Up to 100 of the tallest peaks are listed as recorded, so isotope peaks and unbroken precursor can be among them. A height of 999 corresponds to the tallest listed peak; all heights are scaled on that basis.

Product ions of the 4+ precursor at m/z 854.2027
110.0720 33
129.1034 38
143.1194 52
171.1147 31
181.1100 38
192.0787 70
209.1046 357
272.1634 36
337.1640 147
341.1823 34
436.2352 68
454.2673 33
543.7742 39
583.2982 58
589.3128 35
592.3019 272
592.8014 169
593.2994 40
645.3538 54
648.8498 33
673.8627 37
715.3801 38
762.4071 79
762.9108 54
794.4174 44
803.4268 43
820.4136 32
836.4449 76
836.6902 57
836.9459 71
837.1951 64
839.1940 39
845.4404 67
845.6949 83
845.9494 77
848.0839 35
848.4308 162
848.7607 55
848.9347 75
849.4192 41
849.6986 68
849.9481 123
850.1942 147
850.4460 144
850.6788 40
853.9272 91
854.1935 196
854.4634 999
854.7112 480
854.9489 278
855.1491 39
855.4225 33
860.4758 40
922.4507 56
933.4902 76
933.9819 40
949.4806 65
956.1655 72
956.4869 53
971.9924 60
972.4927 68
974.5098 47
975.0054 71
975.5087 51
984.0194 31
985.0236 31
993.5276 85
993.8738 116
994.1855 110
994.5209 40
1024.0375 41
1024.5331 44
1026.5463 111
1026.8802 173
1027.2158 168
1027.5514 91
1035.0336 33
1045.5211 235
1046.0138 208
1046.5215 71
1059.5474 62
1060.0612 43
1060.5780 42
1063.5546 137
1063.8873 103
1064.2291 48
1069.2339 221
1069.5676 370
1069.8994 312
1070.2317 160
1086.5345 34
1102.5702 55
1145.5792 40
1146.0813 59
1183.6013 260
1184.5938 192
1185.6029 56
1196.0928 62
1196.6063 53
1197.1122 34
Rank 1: AHQVLLDRENLGTTGIGDGVAIPHGKMESLER
Certainty: 99%
PTMs: none
Molecular formula: C145H241N45O48S
Monoisotopic mass: 3412.7521 Da
Share of listed intensity explained: 51%
Cleavages seen: 17 of 31
Neutral mass: 3412.782 Da
Stretches of unproven order: L5-L11, G17-D18, G25-R32
Annotation:
110.0720 → imm H
143.1194 → int(LG-CO)
171.1147 → int(LG)
181.1100 → a2
209.1046 → b2
272.1634 → int(LGT)
337.1640 → b3
436.2352 → b4
543.7742 → y9(2+)
583.2982 → y10-H2O(2+)
592.3019 → y10(2+)
592.8014 → y10(2+) 13C
593.2994 → y10(2+) 13C2
645.3538 → b11(2+)
648.8498 → y11(2+)
673.8627 → b12(2+)
715.3801 → b13-H2O(2+)
762.4071 → y14(2+)
762.9108 → y14(2+) 13C
794.4174 → b15-H2O(2+)
803.4268 → b15(2+)
836.4449 → y31(4+)
836.6902 → y31(4+) 13C
836.9459 → y31(4+) 13C2
837.1951 → y31(4+) 13C3
848.4308 → y16(2+)
848.9347 → y16(2+) 13C
849.6986 → prec-H2O(4+)
849.9481 → prec-NH3(4+)
850.1942 → prec-NH3(4+) 13C
850.4460 → prec-NH3(4+) 13C2
933.4902 → y18(2+)
949.4806 → y8
974.5098 → b19(2+)
975.0054 → y19-H2O(2+)
975.5087 → y19-H2O(2+) 13C
984.0194 → y19(2+)
993.5276 → y28(3+)
1024.0375 → b20(2+)
1024.5331 → b20(2+) 13C
1026.5463 → y29(3+)
1026.8802 → y29(3+) 13C
1027.2158 → y29(3+) 13C2
1027.5514 → y29(3+) 13C3
1059.5474 → b21(2+)
1069.2339 → y30(3+)
1069.5676 → y30(3+) 13C
1069.8994 → y30(3+) 13C2
1070.2317 → y30(3+) 13C3
1086.5345 → y9
1183.6013 → y10

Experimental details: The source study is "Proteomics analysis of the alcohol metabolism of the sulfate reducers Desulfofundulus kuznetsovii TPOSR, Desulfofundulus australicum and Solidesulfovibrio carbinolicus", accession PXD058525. The sample: material: cells; genotype: wild type; treatment: electron donor: ethanol; dose: 20 mM; medium: sulfate basal medium with cobalt and vitamin B12; time: mid-exponential phase. Enzymatic digestion was performed using trypsin. Instrument and fragmentation method: Orbitrap Exploris 480, HCD.